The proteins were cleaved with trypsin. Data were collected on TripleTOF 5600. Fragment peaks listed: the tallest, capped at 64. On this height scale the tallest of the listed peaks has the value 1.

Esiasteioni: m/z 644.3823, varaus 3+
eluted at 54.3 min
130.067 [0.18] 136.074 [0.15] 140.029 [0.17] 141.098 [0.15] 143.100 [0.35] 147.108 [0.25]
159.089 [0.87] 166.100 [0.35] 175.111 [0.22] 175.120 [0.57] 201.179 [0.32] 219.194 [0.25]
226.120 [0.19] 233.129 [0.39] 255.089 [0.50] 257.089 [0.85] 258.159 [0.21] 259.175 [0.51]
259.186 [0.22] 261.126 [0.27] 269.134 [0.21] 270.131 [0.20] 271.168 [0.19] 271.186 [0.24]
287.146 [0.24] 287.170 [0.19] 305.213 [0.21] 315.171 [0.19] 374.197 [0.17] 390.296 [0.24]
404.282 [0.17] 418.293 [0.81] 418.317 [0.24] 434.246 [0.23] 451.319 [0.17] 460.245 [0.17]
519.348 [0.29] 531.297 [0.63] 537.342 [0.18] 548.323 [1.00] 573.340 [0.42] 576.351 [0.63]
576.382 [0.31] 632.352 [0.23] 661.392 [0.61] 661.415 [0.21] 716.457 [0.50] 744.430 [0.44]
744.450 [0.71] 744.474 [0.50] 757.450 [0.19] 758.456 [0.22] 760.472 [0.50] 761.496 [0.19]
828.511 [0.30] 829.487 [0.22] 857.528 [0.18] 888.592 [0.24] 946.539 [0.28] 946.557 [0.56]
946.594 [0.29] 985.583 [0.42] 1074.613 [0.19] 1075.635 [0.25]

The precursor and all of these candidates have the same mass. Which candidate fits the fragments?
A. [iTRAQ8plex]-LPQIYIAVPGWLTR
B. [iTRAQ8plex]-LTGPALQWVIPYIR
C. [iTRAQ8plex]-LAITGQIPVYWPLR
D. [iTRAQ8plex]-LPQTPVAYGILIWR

[iTRAQ8plex]-LTGPALQWVIPYIR, candidate B. Per candidate, the matched b and y ions number 3 for A, 11 for B, 2 for C and 3 for D.

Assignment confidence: 99%
Peak identities: 136.07 [imm(Y)], 159.09 [imm(W)], 175.12 [y1], 226.12 [GPA internal], 305.21 [whole tag], 390.30 [a1], 418.29 [b1], 434.25 [y3-NH3], 519.35 [b2], 531.30 [y4-NH3], 548.32 [y4], 661.39 [y5], 716.46 [a5], 744.45 [b5], 760.47 [y6], 857.53 [b6], 946.56 [y7], 985.58 [b7], 1074.61 [y8]